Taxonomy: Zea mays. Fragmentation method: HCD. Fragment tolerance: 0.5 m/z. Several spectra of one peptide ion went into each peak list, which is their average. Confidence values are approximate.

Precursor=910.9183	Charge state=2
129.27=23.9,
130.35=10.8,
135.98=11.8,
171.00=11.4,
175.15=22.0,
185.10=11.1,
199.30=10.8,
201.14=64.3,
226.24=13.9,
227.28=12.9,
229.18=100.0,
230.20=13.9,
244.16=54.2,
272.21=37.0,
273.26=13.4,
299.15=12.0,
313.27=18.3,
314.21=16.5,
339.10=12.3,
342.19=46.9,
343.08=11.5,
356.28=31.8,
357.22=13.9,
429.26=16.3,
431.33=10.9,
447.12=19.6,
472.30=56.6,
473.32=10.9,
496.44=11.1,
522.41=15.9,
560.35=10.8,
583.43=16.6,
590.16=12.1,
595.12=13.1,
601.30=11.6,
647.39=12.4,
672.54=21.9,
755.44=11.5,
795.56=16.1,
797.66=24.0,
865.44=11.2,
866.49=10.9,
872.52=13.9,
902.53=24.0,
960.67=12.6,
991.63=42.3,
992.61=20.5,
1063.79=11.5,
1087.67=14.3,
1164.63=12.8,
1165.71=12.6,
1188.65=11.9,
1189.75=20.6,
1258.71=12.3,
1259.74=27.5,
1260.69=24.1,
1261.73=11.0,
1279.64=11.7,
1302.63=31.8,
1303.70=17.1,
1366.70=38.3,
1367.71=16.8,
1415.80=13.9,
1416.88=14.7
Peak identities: [(244.16, "y2"), (472.30, "y4"), (601.30, "y5"), (672.54, "y6"), (1164.63, "y10"), (1279.64, "y11"), (1366.70, "y12"), (229.18, "b2"), (342.19, "b3"), (129.27, "y1-H2O"), (226.24, "y2-H2O"), (201.14, "a2"), (473.32, "y4 isotope"), (1367.71, "y12 isotope")]
Possible sequences:
* DLLLSDDM(+15.99)TEAEPMPK | 0.99
Mods: oxidation on M8
Elemental formula: C76H125N17O30S2
Calculated mass: 1819.8220 Da
Matched intensity: 37%
Backbone bonds with an ion: 9 of 15